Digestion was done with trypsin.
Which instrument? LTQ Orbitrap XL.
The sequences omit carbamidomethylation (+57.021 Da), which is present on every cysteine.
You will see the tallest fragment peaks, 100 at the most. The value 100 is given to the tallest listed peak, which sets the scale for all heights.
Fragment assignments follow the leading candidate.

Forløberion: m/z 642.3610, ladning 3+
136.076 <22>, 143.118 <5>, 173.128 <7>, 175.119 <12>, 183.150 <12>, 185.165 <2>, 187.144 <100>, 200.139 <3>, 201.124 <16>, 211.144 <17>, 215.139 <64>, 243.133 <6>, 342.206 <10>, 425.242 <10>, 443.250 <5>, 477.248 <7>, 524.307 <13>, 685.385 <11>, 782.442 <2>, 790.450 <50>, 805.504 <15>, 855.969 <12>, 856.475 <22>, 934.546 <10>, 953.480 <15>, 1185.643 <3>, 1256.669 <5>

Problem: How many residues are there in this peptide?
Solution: The peptide has 17 residues.

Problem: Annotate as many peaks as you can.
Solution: y1+ (175.119), y7+ (805.504), y8+ (934.546), y10+ (1185.643), y11+ (1256.669), y12++ (685.385), y14++ (790.450), y15++ (855.969), b2+ (215.139), a2+ (187.144), int. PL-CO (183.150), int. PL (211.144), immonium Y (136.076), y15++ iso1 (856.475)

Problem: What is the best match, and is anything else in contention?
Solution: TLMPLLANHEGAILLYR 99%